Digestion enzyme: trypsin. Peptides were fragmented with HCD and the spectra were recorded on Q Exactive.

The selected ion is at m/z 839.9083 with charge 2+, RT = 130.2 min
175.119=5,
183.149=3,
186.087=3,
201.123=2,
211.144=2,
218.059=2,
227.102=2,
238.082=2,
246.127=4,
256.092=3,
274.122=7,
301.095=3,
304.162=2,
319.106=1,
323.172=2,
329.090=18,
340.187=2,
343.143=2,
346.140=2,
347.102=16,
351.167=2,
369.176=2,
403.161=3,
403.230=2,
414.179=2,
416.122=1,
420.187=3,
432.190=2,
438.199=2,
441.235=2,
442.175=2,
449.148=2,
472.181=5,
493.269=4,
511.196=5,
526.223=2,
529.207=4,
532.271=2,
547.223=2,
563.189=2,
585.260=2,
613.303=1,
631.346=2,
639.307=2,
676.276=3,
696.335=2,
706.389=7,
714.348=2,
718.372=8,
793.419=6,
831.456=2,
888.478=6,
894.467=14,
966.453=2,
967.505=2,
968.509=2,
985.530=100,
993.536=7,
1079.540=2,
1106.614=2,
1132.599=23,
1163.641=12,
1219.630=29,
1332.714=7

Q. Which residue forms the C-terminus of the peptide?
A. Arginine (R).

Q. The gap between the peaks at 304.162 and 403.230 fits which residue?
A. Spacing 99.068 -> valine (V), residue mass 99.068.

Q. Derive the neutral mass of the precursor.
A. First m/z − 1.00728, then × 2: 1677.802 Da.

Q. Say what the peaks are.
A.
| m/z | ion |
|---|---|
| 175.119 | y1+ +R |
| 304.162 | y2+ +E |
| 403.230 | y3+ +V |
| 532.271 | y4+ +E |
| 631.346 | y5+ +V |
| 718.372 | y6+ +S |
| 831.456 | y7+ +L |
| 888.478 | y8+ +G |
| 985.530 | y9+ +P |
| 493.269 | y9++ |
| 1132.599 | y10+ +F |
| 1219.630 | y11+ +S |
| 1332.714 | y12+ +L |
| 347.102 | b3+ +EGC(+57.02) |
| 547.223 | b5+ +LS |
| 968.509 | y9-NH3+ |
| 329.090 | b3-H2O+ |
| 442.175 | b4-H2O+ |
| 529.207 | b5-H2O+ |
| 676.276 | b6-H2O+ |
| 319.106 | a3+ |
| 201.123 | internal LS |
| 218.059 | internal GC(+57.02) |

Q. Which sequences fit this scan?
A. EGC(+57.02)LSFPGLSVEVER, near certain
Looks chimeric with: IC(+57.02)PIETPEGQNIGLVTSPTVYAR [z=3] - b2+ 274.122, b5+ 613.303, y6+ 706.389, b6+ 714.348, y7+ 793.419, y8+ 894.467, y9+ 993.536, y10+ 1106.614, y11+ 1163.641